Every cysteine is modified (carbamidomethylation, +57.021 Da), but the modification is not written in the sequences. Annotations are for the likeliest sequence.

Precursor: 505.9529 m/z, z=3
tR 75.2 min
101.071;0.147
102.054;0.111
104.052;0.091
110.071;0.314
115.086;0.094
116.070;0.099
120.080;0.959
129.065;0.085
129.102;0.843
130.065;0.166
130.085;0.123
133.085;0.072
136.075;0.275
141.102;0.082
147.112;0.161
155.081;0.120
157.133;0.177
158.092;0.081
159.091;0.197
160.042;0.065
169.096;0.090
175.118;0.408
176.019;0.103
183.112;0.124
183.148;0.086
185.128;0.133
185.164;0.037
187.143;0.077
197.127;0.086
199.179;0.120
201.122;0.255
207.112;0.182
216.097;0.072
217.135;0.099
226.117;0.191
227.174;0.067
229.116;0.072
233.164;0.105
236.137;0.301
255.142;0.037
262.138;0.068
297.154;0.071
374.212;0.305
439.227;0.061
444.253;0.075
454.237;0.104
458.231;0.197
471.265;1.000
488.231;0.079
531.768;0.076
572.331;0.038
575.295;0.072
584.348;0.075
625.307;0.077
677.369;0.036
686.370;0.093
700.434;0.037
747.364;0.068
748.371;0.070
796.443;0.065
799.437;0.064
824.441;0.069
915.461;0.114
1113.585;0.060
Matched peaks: {"imm(Q)": 101.07, "imm(F)": 120.08, "internal GA": 129.07, "internal PG": 155.08, "a2": 157.13, "y1-NH3": 158.09, "imm(W)": 159.09, "y1": 175.12, "b2": 185.13, "internal SQ": 216.10, "internal PGA": 226.12, "y5^2+": 236.14, "internal PGAA": 297.15, "y4": 374.21, "y5-NH3": 454.24, "y5": 471.27, "y6": 584.35, "y8": 799.44, "b8-NH3": 915.46}
Candidate: IAFKAWSQLPGAAR [90%]
Modifications: none; Calculated monoisotopic mass: 1514.8358 Da; Bond coverage: 6 of 13; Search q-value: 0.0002; Protein match: Aldehyde dehydrogenase family 16 member A1 (Aldh16a1, Q571I9); Taxon: Mus musculus

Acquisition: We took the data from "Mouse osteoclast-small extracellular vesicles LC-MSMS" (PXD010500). Biological source: Mus musculus. Experimental condition: strain: RAW264.7; material: small extracellular vesicles from maturing osteoclasts; treatment: RANKL 100 ng/mL and M-CSF 10 ng/mL; medium: alpha-MEM with 10% FBS; extract: 100,000 g pellet, tryptic digest. Proteolysis: trypsin. Instrument = Q Exactive.